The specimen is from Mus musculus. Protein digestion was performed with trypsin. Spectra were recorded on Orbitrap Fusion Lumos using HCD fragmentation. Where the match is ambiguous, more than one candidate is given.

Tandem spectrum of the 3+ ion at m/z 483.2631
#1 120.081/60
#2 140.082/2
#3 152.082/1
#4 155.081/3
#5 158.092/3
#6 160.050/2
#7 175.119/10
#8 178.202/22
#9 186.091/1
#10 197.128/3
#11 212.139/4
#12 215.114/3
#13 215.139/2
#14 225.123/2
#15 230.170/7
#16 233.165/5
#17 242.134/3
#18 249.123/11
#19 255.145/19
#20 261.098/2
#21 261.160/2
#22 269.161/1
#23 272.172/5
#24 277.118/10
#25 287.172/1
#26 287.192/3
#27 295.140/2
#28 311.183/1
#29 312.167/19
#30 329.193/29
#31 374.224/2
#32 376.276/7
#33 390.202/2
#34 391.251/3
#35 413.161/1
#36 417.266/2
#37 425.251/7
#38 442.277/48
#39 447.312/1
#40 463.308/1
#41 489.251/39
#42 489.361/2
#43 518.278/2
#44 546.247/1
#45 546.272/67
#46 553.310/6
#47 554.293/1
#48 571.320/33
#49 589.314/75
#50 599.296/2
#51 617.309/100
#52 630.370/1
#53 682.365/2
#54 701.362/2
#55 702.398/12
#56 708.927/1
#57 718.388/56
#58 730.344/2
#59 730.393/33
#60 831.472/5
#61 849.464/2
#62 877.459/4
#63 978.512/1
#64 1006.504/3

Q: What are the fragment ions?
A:
| m/z | ion |
|---|---|
| 175.119 | y1 |
| 272.172 | y2 |
| 329.193 | y3 |
| 442.277 | y4 |
| 571.320 | y5 |
| 718.388 | y6 |
| 831.472 | y7 |
| 287.192 | b1 |
| 374.224 | b2 |
| 489.251 | b3 |
| 546.272 | b4 |
| 617.309 | b5 |
| 730.393 | b6 |
| 877.459 | b7 |
| 1006.504 | b8 |
| 158.092 | y1-NH3 |
| 255.145 | y2-NH3 |
| 311.183 | y3-H2O |
| 312.167 | y3-NH3 |
| 425.251 | y4-NH3 |
| 553.310 | y5-H2O |
| 554.293 | y5-NH3 |
| 701.362 | y6-NH3 |
| 599.296 | b5-H2O |
| 518.278 | a4 |
| 589.314 | a5 |
| 702.398 | a6 |
| 849.464 | a7 |
| 978.512 | a8 |
| 155.081 | internal-GP |
| 233.165 | internal-IF-CO |
| 249.123 | internal-FE-CO |
| 261.160 | internal-IF |
| 277.118 | internal-FE |
| 390.202 | internal-IFE |
| 120.081 | immonium F |
| 230.170 | tag ion |

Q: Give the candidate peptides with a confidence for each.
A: [TMT6plex]-GSDGAIFELGPR
Confidence in the match: near certain

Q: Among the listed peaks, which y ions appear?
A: y1, y2, y3, y4, y5, y6 and y7.

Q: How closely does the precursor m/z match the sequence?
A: From the calculated m/z, 483.2629, an error of +0.3 ppm follows.

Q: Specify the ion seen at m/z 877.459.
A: The peak at m/z 877.459 is b7: the first 7 residues (GSDGAIF), charge 1+.

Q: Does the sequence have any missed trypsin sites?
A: Zero.